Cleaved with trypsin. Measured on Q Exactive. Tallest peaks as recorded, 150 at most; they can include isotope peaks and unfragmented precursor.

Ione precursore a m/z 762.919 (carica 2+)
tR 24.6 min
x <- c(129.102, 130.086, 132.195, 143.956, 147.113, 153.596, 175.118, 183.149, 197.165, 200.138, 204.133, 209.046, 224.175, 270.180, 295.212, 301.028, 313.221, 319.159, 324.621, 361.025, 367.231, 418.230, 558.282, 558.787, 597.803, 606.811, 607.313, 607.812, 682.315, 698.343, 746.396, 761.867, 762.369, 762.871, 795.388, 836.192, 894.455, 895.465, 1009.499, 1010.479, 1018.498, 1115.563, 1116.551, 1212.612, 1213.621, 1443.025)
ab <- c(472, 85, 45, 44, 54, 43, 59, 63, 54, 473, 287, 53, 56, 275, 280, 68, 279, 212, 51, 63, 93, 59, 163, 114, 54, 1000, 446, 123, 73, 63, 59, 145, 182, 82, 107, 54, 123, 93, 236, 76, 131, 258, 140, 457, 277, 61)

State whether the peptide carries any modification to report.
No modifications to list.

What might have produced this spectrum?
AKLPPSGQSQLVDGK
Conf.: firm

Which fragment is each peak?
129.102 y1-H2O
130.086 y1-NH3
147.113 y1
200.138 b2
204.133 y2
295.212 b3-H2O
313.221 b3
319.159 y3
418.230 y4
558.282 y11++
558.787 y11++ isotope
597.803 y12-H2O++
606.811 y12++
607.313 y12++ isotope
607.812 y12++ 2nd isotope
746.396 y7
1018.498 y10
1115.563 y11
1212.612 y12
1213.621 y12 isotope

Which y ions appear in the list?
y1, y2, y3, y4, y7, y10, y11 and y12.